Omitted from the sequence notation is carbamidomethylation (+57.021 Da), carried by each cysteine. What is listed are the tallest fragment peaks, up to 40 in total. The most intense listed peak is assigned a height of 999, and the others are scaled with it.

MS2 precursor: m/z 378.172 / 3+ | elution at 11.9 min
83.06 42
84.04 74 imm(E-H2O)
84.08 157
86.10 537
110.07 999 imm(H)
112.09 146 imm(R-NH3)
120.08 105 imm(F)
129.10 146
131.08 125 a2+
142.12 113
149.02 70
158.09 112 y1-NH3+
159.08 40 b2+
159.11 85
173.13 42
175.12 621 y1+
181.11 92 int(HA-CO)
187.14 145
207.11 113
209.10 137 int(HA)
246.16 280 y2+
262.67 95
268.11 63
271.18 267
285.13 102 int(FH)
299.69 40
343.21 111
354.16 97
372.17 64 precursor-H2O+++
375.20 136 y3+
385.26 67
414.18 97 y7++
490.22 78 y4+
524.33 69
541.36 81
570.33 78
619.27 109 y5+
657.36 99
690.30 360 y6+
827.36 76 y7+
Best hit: ASFHAEDEAR
Est. probability: 99%
Elemental formula: C47H69N15O18; Bonds covered: 8 of 9; Observed mass: 1131.494 Da; Stretches of unproven order: A1-S2

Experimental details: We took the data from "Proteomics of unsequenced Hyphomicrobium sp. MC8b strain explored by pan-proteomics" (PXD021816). This one is from Hyphomicrobium sp. MC8b. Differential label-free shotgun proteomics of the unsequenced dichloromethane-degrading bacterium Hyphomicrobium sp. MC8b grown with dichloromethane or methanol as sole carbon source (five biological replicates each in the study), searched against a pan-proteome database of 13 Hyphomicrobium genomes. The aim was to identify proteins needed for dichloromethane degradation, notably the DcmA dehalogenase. Cleavage enzyme: trypsin. Mass spectrometer used: Q Exactive HF.